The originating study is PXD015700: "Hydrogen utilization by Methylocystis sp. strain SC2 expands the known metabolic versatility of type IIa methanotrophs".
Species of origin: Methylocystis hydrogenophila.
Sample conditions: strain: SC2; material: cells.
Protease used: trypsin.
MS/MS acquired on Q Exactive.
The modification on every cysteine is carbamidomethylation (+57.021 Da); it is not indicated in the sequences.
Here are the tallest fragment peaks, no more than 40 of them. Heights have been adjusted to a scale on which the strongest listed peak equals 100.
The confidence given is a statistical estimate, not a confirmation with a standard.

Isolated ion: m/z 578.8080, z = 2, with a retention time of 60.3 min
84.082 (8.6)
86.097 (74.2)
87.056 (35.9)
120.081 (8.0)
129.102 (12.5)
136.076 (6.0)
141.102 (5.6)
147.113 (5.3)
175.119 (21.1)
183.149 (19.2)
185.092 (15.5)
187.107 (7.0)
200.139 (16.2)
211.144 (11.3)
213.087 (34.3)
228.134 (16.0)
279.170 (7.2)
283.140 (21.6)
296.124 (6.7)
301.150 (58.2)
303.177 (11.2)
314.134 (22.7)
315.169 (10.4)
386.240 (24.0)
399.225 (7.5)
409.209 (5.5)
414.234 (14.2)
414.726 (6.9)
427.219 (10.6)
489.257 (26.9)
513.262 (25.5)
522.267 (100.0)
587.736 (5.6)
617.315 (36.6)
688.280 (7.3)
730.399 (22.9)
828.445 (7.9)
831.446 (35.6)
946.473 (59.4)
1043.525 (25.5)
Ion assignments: [(175.119, "y1 +R"), (303.177, "y2 +Q"), (489.257, "y3 +W"), (617.315, "y4 +Q"), (730.399, "y5 +L"), (831.446, "y6 +T"), (946.473, "y7 +D"), (1043.525, "y8 +P"), (522.267, "y8++"), (211.144, "b2 +LP"), (427.219, "b4 +DT"), (513.262, "y8-H2O++"), (409.209, "b4-H2O"), (183.149, "a2"), (399.225, "a4"), (185.092, "internal-PD-CO"), (213.087, "internal-PD"), (296.124, "internal-PDT-H2O"), (314.134, "internal-PDT"), (86.097, "immonium L/I")]
Hits:
  LPDTLQWQR, probability 0.99
PTMs: none; Monoisotopic mass: 1155.6037 Da; Explained intensity: 67%; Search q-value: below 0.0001; Protein: Pyruvate dehydrogenase E1 component subunit alpha (pdhA, A0A3G8M7T5); Position in protein: 342-350; Stretches of unproven order: none